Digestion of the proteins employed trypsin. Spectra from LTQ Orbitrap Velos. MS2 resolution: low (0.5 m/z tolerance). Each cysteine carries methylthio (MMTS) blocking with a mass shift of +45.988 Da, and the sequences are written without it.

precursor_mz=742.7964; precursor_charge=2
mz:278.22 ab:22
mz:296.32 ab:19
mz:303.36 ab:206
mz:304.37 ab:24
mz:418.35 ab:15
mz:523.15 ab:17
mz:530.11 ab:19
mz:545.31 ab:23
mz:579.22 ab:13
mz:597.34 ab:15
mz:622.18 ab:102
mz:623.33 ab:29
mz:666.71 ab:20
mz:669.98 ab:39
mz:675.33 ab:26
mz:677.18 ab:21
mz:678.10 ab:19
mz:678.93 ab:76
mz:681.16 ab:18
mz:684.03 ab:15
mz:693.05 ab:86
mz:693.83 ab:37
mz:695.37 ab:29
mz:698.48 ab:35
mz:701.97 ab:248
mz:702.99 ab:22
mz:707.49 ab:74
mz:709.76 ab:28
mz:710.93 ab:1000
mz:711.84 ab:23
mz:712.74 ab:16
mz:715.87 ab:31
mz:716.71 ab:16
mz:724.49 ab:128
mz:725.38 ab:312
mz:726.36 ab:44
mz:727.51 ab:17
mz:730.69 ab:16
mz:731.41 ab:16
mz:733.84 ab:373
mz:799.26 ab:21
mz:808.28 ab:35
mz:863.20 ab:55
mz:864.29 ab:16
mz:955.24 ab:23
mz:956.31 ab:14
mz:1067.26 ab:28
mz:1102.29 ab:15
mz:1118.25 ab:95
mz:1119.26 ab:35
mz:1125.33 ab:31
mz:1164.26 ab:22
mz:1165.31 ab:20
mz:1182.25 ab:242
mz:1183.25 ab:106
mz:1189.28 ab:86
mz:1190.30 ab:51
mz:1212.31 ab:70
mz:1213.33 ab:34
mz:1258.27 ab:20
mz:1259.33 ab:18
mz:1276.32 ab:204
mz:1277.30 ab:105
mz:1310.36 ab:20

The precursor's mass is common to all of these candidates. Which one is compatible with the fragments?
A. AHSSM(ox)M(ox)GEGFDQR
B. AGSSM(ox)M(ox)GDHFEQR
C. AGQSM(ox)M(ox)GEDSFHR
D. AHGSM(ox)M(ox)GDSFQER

Answer: A
The number of matched b and y ions is 17 for A, 8 for B, 4 for C and 6 for D.

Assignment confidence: confident, 99%
Identified fragments: y5 622.18; y7 808.28; y8 955.24; y10 1189.28; y11 1276.32; b5 530.11; b6 677.18; b8 863.20; b10 1067.26; b11 1182.25; b12 1310.36; b11-H2O 1164.26; precursor-H2O²⁺ 733.84; y5+i 623.33; b8+i 864.29; y8+i 956.31; b11+i 1183.25; y10+i 1190.30; y11+i 1277.30